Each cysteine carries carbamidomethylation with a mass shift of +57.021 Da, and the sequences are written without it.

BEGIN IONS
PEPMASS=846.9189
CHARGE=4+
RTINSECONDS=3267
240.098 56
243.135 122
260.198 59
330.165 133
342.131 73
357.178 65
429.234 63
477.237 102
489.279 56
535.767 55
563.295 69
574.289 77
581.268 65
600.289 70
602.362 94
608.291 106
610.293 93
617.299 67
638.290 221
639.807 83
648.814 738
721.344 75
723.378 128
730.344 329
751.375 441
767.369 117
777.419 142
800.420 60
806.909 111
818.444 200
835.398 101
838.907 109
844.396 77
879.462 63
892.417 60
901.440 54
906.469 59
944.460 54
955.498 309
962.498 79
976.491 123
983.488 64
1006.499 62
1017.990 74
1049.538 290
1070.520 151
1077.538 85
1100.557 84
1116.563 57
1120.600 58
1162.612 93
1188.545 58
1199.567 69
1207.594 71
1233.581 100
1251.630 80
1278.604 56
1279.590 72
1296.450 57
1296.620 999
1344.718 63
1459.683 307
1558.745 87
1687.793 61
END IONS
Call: LGAN[Deamidated]GSHIPQTSSVFSIEVYPEDHSELQSVR, possible, 60%
Observed mass: 3383.646 Da
Peak assignments: 243.135 internal-IE | 330.165 internal-SIE | 342.131 internal-PED | 357.178 b4 | 429.234 internal-SIEV | 477.237 internal-FSIE | 489.279 y4 | 535.767 y9 2+ | 600.289 y10 2+ | 602.362 y5 | 610.293 a7 | 617.299 b13-H2O 2+ | 638.290 b7 | 639.807 y11-H2O 2+ | 648.814 y11 2+ | 721.344 y12-H2O 2+ | 723.378 a8 | 730.344 y12 2+ | 751.375 b8 | 800.420 y7-H2O | 818.444 y7 | 835.398 y14-H2O 2+ | 844.396 y14 2+ | 944.460 y16 2+ | 955.498 y8 | 976.491 b10 | 1017.990 y17 2+ | 1049.538 a11 | 1070.520 y9 | 1077.538 b11 | 1199.567 y10 | 1233.581 b13-H2O | 1278.604 y11-H2O | 1279.590 y11-NH3 | 1296.620 y11 | 1459.683 y12 | 1558.745 y13 | 1687.793 y14

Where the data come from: Sample organism: Homo sapiens. The digestion used trypsin. Source instrument: Q Exactive HF.